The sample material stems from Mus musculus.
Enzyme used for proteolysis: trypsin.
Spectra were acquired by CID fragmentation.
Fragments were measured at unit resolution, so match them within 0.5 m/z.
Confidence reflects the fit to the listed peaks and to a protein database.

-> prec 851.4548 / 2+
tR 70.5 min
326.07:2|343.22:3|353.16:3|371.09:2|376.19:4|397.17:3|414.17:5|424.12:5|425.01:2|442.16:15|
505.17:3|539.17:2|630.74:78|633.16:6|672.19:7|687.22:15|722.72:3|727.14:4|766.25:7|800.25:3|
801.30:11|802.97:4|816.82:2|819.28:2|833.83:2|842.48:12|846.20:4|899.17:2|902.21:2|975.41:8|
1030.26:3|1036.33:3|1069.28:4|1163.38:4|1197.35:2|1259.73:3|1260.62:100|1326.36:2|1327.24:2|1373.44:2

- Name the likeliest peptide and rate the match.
  VASALPGMENVQEK(tmt)
Probability: 99%

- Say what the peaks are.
  1260.62 -> y9; 630.74 -> y9(2+); 442.16 -> b5; 687.22 -> y10(2+); 842.48 -> prec-H2O(2+); 975.41 -> y6; 766.25 -> y12(2+); 633.16 -> y3; 424.12 -> b5-H2O; 414.17 -> a5; 376.19 -> y1; 1163.38 -> y8; 846.20 -> y5; 1069.28 -> b11; 727.14 -> b8; 505.17 -> y2; 722.72 -> y11(2+); 425.01 -> b5-H2O M+1; 1197.35 -> b12; 539.17 -> b6

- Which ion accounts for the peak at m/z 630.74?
  The peak at m/z 630.74 comes from y9(2+), that is, the last 9 residues (PGMENVQEK), charge 2+.

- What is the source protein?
  Ras-related protein Rab-6B (Rab6b, P61294), residues 170 to 183.

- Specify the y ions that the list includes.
  y1, y2, y3, y5, y6, y8, y9, y10, y11 and y12.

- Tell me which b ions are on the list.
  b5, b6, b8, b11 and b12.